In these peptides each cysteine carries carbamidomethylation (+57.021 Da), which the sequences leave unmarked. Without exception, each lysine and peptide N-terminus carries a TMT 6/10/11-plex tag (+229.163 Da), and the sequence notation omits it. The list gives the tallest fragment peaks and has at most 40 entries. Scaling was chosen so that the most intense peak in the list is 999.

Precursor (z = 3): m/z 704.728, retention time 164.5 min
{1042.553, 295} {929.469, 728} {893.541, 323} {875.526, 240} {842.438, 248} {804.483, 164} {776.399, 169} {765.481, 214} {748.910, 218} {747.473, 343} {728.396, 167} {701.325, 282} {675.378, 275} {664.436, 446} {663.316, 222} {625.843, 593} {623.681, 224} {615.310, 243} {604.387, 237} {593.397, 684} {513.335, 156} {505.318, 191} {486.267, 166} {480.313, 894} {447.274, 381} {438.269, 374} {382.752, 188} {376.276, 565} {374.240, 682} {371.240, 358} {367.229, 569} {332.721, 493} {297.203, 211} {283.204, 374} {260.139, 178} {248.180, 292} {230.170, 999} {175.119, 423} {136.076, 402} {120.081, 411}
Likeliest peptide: HLIATQLLSNLEDIM(+15.99)R 90%
Modified residues: oxidation on M15 | Chemical formula: C89[13C]4H159N24[15N]O28S | Monoisotopic mass: 2111.1612 Da | Bonds covered: 7 of 15 | Taxon: Homo sapiens | Residues whose order the peaks leave open: L7-M15
Matched peaks:
175.119: y1
230.170: intact tag
297.203: b3(2+)
332.721: b4(2+)
367.229: b1
371.240: y3-CH4SO
374.240: b5-H2O(2+)
438.269: b6-H2O(2+)
447.274: b6(2+)
480.313: b2
486.267: y4-CH4SO
593.397: b3
615.310: y5-CH4SO
664.436: b4
728.396: y6-CH4SO
747.473: b5-H2O
765.481: b5
842.438: y7-CH4SO
875.526: b6-H2O
893.541: b6
929.469: y8-CH4SO
1042.553: y9-CH4SO

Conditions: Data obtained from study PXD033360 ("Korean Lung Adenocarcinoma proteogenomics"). Sample organism: Homo sapiens. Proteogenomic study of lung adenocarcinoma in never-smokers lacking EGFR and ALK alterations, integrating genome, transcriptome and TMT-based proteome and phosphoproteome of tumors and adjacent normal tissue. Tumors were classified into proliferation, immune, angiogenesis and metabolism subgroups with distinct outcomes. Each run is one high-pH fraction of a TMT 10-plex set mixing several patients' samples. Conditions of this sample: material: lung tissue; clinical group: never-smoker lung adenocarcinoma without EGFR or ALK alteration; extract: tryptic peptides, high-pH reversed-phase fraction, global proteome; fraction: 21. The protease here was trypsin. The spectra come from Q Exactive, and fragmentation was by HCD.